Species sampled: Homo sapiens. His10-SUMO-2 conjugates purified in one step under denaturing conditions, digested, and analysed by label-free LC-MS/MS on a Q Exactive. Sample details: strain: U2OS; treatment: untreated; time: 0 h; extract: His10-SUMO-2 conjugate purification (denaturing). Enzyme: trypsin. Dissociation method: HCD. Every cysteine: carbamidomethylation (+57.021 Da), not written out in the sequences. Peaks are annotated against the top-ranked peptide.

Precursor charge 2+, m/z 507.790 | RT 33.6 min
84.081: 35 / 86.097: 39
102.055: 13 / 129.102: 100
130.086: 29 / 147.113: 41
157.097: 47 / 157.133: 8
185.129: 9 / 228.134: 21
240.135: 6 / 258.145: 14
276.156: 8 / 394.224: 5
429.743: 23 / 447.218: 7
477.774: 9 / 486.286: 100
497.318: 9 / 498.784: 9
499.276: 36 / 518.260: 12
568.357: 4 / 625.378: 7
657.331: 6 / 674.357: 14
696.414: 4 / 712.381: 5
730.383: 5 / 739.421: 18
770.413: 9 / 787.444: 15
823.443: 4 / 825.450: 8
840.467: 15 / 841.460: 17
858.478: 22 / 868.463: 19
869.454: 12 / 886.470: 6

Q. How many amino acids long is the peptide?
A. It has 9 residues.

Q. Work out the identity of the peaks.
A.
y1 +K	147.113
y2 +E	276.156
y4 +GN	447.218
y5 +A	518.260
y6 +R	674.357
y7 +L	787.444
y7++	394.224
y8 +A	858.478
y8++	429.743
b1 +(+43.01)-L	157.097
b2 +A	228.134
b4 +LR	497.318
b5 +A	568.357
b6 +G	625.378
b7 +N	739.421
b8 +E	868.463
y1-NH3	130.086
y2-H2O	258.145
y6-NH3	657.331
y7-NH3	770.413
y8-H2O	840.467
y8-NH3	841.460
a1	129.102
prec-H2O++	498.784
prec-NH3++	499.276
internal AL-CO	157.133
internal AL	185.129
immonium K-NH3	84.081
immonium L/I	86.097
immonium E	102.055

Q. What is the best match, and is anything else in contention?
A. (+43.01)-LALRAGNEK, probability 99%

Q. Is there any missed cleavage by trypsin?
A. It contains 1, located after R4.